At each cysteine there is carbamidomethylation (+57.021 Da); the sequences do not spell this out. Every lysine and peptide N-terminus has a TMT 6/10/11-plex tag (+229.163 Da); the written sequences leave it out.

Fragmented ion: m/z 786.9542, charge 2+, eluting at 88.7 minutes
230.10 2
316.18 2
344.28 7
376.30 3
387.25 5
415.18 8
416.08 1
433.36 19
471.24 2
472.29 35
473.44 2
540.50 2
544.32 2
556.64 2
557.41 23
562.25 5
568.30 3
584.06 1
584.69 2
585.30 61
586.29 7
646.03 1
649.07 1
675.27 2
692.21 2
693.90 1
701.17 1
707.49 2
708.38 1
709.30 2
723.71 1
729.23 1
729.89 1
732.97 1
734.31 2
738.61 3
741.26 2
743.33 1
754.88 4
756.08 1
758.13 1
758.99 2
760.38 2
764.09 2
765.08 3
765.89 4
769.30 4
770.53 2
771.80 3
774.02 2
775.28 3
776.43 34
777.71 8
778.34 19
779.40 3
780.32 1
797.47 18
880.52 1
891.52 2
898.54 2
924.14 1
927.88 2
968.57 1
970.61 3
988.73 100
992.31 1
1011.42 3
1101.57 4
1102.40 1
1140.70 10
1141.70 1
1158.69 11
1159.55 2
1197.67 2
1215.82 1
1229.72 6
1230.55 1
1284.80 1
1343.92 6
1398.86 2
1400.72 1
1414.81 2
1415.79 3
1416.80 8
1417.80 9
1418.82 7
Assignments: {"376.30": "y1+", "433.36": "y2+", "562.25": "y3+", "675.27": "y4+", "776.43": "y5+", "988.73": "y7+", "1101.57": "y8+", "1158.69": "y9+", "1229.72": "y10+", "344.28": "b1+", "415.18": "b2+", "472.29": "b3+", "585.30": "b4+", "797.47": "b6+", "1011.42": "b8+", "1140.70": "b9+", "1197.67": "b10+", "970.61": "y7-H2O+", "568.30": "b4-NH3+", "387.25": "a2+", "557.41": "a4+", "777.71": "precursor-H2O++", "416.08": "b2+ 13C", "473.44": "b3+ 13C", "586.29": "b4+ 13C", "1102.40": "y8+ 13C", "1159.55": "y9+ 13C", "1230.55": "y10+ 13C"}
Best hit: NAGIPDTLEGK (0.99)
Modified residues: only the fixed ones
Elemental formula: C63[13C]8H119N15[15N]2O22
Monoisotopic mass: 1571.8925 Da
Error: +0.9 ppm
Cleavages seen: 9 of 10
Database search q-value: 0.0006
Source protein: Uncharacterized protein (PAPYR_6440, A0ABQ8UF94)
Protein positions: 159-169
Organism: Paratrimastix pyriformis
Measured neutral mass: 1571.894 Da

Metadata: The sample was sourced from Paratrimastix pyriformis. Recorded for this sample: material: cells; tmt channels: differential centrifugation subcellular fractions (LOPIT). Proteins were cut into peptides with trypsin. MS/MS on Orbitrap Fusion, fragmentation by CID. Fragment masses are of low resolution, good to about 0.5 m/z.